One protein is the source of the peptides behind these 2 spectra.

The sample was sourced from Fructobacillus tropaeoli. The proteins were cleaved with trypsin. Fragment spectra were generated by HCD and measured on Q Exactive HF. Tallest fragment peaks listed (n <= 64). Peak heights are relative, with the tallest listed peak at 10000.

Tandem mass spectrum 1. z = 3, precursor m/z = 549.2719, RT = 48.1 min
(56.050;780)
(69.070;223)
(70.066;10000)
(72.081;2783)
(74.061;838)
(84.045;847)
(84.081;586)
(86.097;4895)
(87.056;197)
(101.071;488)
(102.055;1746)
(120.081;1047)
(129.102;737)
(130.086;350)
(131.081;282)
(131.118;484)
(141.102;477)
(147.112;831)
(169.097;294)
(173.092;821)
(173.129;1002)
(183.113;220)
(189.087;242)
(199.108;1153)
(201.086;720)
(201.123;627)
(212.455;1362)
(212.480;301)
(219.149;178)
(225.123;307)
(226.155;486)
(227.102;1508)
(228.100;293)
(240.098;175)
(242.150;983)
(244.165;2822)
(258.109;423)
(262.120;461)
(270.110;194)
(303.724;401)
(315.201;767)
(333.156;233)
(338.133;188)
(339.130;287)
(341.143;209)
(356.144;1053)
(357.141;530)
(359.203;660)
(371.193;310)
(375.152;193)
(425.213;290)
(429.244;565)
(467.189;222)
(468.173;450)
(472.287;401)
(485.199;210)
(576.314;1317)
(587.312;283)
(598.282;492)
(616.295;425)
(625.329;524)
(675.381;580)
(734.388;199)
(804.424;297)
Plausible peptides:
* IQESGTPEEVFNAPK (99%)
Identified fragments:
m/z 70.07: P immonium
m/z 72.08: V immonium
m/z 74.06: y1^2+
m/z 84.05: E-H2O immonium
m/z 84.08: K-NH3 immonium
m/z 86.10: L/I immonium
m/z 87.06: N immonium
m/z 101.07: Q immonium
m/z 102.06: E immonium
m/z 120.08: F immonium
m/z 129.10: y1-H2O
m/z 130.09: y1-NH3
m/z 141.10: int. AP-CO
m/z 147.11: y1
m/z 169.10: int. AP
m/z 199.11: int. TP
m/z 225.12: b2-NH3
m/z 226.16: y2-H2O
m/z 227.10: int. PE
m/z 240.10: int. QE-H2O
m/z 242.15: b2
m/z 244.17: y2
m/z 258.11: int. QE
m/z 262.12: int. FN
m/z 315.20: y3
m/z 333.16: int. FNA
m/z 338.13: int. PEE-H2O
m/z 356.14: int. PEE
m/z 371.19: b3
m/z 375.15: int. ESGT
m/z 429.24: y4
m/z 576.31: y5
m/z 598.28: b6-H2O
m/z 616.30: b6
m/z 675.38: y6
m/z 804.42: y7

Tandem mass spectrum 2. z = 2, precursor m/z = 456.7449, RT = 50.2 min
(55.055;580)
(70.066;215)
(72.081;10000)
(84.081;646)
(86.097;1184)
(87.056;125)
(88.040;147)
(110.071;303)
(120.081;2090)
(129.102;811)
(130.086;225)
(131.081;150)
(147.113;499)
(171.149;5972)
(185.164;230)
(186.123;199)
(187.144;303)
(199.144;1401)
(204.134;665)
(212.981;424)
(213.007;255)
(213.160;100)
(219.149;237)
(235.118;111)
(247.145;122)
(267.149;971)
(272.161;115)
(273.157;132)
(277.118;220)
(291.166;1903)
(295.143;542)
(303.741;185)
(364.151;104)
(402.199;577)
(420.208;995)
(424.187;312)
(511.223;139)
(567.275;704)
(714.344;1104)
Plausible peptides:
* VVFFESGK (99%)
Identified fragments:
m/z 72.08: V immonium
m/z 84.08: K-NH3 immonium
m/z 120.08: F immonium
m/z 129.10: y1-H2O
m/z 130.09: y1-NH3
m/z 147.11: y1
m/z 171.15: a2
m/z 186.12: y2-H2O
m/z 199.14: b2
m/z 204.13: y2
m/z 219.15: int. VF-CO
m/z 247.15: int. VF
m/z 267.15: int. FF-CO
m/z 273.16: y3-H2O
m/z 277.12: int. FE
m/z 291.17: y3
m/z 295.14: int. FF
m/z 364.15: int. FES
m/z 402.20: y4-H2O
m/z 420.21: y4
m/z 424.19: int. FFE
m/z 567.28: y5
m/z 714.34: y6

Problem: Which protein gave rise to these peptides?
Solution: ATPase component (GlnQ) (glnQ, A0A3F3HA98).

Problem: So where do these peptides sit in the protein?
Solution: VVFFESGK (213-220), IQESGTPEEVFNAPK (221-235).

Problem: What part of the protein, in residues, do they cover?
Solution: 23 out of 249 residues (9%).